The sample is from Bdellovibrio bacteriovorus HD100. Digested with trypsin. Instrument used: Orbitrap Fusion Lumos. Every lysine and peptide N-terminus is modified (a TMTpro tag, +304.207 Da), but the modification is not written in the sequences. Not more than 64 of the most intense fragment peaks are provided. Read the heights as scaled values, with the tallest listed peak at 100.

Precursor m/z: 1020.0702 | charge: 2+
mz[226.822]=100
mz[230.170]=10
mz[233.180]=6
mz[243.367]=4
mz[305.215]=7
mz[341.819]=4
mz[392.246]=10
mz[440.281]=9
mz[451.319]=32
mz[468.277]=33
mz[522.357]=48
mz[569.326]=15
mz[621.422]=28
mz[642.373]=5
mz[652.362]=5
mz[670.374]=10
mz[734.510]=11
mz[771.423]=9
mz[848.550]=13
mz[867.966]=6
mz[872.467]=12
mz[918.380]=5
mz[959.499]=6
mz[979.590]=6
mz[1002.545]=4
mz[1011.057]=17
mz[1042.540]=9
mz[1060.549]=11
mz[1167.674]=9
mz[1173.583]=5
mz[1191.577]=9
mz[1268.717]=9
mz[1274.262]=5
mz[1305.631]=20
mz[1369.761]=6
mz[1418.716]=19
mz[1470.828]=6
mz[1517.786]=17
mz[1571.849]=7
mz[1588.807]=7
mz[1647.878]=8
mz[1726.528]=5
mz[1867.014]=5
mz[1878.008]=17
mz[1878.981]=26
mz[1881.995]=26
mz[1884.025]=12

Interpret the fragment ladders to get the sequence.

The precursor, m/z 1020.0702 with charge state 2+, has neutral mass 2038.126 Da.

From the C-terminus, the y series, with water plus one proton (19.018) as its origin:
y1 451.319: +432.301 = K(+304.21)
y2 522.357: +71.038 = A
y3 621.422: +99.065 = V
y4 734.510: +113.088 = L/I
y5 848.550: +114.040 = N
y6 979.590: +131.040 = M
y8 1167.674: +188.084 = perhaps S + T (order unknown)
y9 1268.717: +101.043 = T
y10 1369.761: +101.044 = T
y11 1470.828: +101.067 = T
From the last y ion to the whole peptide (MH+): 568.31 = perhaps T + Y, after taking off the terminal +304.21 (order unknown)

Stepping through the b ions from the N-terminus, beginning from a proton (1.007):
b1 468.277: +467.270 = Y with the terminal +304.21
b2 569.326: +101.049 = T
b3 670.374: +101.048 = T
b4 771.423: +101.049 = T
b5 872.467: +101.044 = T
b6 959.499: +87.032 = S
b7 1060.549: +101.050 = T
b8 1191.577: +131.028 = M
b9 1305.631: +114.054 = N
b10 1418.716: +113.085 = L/I
b11 1517.786: +99.070 = V
b12 1588.807: +71.021 = A
Beyond the last b ion, up to the whole peptide (MH+, less water): 432.32 = K(+304.21)

For the matched peptide, YTTTTSTMNLVAK, the calculated mass is 2038.127 Da. The mass differences alone cannot distinguish L from I.

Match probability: 99%
Explained peaks: 451.319 [y1] | 522.357 [y2] | 621.422 [y3] | 734.510 [y4] | 848.550 [y5] | 979.590 [y6] | 1167.674 [y8] | 1268.717 [y9] | 1369.761 [y10] | 1470.828 [y11] | 1571.849 [y12] | 468.277 [b1] | 569.326 [b2] | 670.374 [b3] | 771.423 [b4] | 872.467 [b5] | 959.499 [b6] | 1060.549 [b7] | 1191.577 [b8] | 1305.631 [b9] | 1418.716 [b10] | 1517.786 [b11] | 1588.807 [b12] | 652.362 [b3-H2O] | 1042.540 [b7-H2O] | 1173.583 [b8-H2O] | 440.281 [a1] | 642.373 [a3] | 1011.057 [parent-H2O^2+] | 305.215 [tag ion]